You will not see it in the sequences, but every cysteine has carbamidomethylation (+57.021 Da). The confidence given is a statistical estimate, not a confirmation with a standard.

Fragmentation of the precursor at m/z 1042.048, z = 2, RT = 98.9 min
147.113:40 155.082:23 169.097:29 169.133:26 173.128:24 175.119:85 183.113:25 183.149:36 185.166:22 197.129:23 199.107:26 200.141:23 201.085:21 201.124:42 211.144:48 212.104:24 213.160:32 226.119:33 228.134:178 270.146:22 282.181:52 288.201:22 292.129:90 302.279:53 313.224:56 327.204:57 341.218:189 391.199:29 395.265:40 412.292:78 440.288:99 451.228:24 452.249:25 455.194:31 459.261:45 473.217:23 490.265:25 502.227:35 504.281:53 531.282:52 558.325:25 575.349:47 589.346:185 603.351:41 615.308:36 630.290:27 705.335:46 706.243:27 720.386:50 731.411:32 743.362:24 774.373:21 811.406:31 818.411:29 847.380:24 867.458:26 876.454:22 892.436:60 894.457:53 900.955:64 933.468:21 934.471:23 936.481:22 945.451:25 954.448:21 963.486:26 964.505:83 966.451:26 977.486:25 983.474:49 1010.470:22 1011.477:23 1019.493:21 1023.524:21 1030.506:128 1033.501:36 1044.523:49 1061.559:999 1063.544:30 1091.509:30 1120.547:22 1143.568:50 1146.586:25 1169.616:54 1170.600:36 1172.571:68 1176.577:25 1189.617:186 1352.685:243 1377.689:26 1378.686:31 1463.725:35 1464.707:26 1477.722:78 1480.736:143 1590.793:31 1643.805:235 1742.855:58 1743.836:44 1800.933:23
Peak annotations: y1 175.119, y2 288.201, y5 589.346, y6 720.386, y7 867.458, y8 964.505, y9 1061.559, y9++ 531.282, y10 1189.617, y11 1352.685, y12 1480.736, y13 1643.805, y14 1742.855, b3 228.134, b4 341.218, b5 440.288, b6 603.351, b7 731.411, y9-NH3 1044.523, y12-NH3 1463.725, b8-H2O 876.454, b13-NH3 1477.722, a3 200.141, a4 313.224, a5 412.292, PG internal 155.082, LV-CO internal 185.166, LV internal 213.160, QP internal 226.119, YQ internal 292.129, VYQ internal 391.199, YQY internal 455.194, LVYQ internal 504.281
Assignment: GGLLVYQYQPPFMPGFLR, secure
Modified residues: none; Formula: C101H147N23O23S; Monoisotopic mass: 2082.0761 Da; Matched intensity: 61%; Cleavages seen: 13 of 17; Source protein: SOUL heme-binding protein (Esi_0003_0023, D7FVU1); Measured neutral mass: 2082.081 Da; Stretches of unproven order: G1-L3, P14-F16

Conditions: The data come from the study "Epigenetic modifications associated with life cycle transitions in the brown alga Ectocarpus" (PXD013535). In terms of species, the sample is from Ectocarpus siliculosus. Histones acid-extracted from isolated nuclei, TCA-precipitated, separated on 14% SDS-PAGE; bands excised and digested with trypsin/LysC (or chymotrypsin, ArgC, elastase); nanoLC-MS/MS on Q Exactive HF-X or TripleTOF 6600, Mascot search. Proteolysis: trypsin. Acquired on Q Exactive HF-X with HCD.